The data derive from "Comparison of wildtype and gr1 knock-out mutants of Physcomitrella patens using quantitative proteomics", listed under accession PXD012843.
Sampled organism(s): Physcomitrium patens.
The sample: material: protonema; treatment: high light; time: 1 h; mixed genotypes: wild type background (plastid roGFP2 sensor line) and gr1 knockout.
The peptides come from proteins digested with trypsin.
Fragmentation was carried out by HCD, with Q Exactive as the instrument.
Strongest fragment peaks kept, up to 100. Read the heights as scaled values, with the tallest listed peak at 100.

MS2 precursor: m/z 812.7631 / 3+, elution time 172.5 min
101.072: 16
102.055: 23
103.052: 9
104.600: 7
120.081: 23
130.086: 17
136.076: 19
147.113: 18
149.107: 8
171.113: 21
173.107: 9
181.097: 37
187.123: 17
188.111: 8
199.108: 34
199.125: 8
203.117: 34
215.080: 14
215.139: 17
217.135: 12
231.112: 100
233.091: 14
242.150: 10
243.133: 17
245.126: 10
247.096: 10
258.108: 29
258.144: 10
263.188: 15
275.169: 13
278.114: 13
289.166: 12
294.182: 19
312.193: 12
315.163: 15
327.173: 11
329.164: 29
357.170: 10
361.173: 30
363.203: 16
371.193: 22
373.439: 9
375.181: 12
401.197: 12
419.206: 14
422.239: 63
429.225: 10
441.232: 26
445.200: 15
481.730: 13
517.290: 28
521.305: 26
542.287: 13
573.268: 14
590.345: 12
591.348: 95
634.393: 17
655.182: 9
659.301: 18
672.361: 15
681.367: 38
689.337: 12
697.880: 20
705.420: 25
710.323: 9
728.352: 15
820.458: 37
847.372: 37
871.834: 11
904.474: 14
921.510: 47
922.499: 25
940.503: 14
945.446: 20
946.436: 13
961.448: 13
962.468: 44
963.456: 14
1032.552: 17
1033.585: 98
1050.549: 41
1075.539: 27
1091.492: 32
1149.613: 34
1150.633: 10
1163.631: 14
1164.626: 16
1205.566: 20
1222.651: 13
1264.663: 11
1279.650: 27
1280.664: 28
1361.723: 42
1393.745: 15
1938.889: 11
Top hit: YGGINSIQEIPTLETGEIVFQK - secure
Calculated mass: 2435.2584 Da; Bonds covered: 13 of 21; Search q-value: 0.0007; Precursor neutral mass: 2435.267 Da; Order not fixed by the main ion series: Y1-G3, I4-E9, G16-E17
Labelled peaks: y3 = 422.239 | y8 = 921.510 | b9 = 962.468 | y12 = 1361.723 | y9 = 1050.549 | y12++ = 681.367 | y7 = 820.458 | b10 = 1075.539 | int(EIPT) = 441.232 | y4 = 521.305 | immonium E = 102.055 | immonium F = 120.081 | int(IQE) = 371.193 | b9-NH3 = 945.446 | int(IPT-H2O) = 294.182 | immonium Y = 136.076 | y1 = 147.113 | y1-NH3 = 130.086 | y9-H2O = 1032.552 | y5 = 634.393 | immonium Q = 101.072 | y10 M+1 = 1164.626 | y12-H2O++ = 672.361 | y8-NH3 = 904.474 | y10 = 1163.631 | b3 = 278.114 | y2 = 275.169 | int(IPT) = 312.193 | y11 = 1264.663 | y2-NH3 = 258.144